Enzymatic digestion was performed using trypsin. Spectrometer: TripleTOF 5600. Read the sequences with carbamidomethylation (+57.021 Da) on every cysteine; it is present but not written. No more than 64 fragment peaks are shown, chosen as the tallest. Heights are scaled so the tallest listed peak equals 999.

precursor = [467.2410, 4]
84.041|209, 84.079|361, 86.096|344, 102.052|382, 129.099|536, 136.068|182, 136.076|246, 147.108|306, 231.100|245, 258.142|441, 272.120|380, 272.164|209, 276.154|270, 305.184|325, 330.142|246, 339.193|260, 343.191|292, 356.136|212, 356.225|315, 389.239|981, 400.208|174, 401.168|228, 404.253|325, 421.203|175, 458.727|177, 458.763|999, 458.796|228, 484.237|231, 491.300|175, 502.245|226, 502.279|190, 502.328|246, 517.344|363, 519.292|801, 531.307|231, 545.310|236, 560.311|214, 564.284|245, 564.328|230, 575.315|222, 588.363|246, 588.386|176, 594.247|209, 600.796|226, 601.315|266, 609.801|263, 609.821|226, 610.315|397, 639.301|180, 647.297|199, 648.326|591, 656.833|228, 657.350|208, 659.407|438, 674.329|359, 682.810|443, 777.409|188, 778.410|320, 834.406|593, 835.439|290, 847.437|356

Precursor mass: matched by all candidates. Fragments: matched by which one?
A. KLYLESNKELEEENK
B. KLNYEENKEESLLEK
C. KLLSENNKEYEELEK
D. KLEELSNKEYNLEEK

Selected: B, KLNYEENKEESLLEK. The b and y ions that match come to 0 for A, 11 for B, 4 for C and 1 for D.

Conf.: 0.99
Fragment annotation: 86.096 -> imm L/I, 136.076 -> imm Y, 258.142 -> y2-18, 276.154 -> y2, 356.225 -> b3, 389.239 -> y3, 502.328 -> y4, 519.292 -> b4, 609.821 -> y10^2, 639.301 -> b10^2, 648.326 -> b5, 674.329 -> y11^2, 682.810 -> b11^2, 847.437 -> y7